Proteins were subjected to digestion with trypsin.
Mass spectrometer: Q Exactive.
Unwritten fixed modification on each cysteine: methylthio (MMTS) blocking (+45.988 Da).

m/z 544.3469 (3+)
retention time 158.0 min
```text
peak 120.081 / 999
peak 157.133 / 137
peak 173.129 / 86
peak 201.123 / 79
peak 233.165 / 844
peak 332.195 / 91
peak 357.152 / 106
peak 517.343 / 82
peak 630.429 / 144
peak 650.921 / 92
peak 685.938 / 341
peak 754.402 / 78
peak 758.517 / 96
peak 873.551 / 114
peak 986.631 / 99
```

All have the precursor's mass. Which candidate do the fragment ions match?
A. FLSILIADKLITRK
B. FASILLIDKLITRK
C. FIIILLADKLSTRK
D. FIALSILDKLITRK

Option D: FIALSILDKLITRK. Matched b and y ion counts: 5 for A, 5 for B, 1 for C and 7 for D.

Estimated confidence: almost certain, 99%
Ions assigned:
120.08: imm. F
173.13: internal-LS-CO
201.12: internal-LS
233.17: a2
332.20: b3
517.34: y4
630.43: y5
685.94: y12^2
758.52: y6
873.55: y7
986.63: y8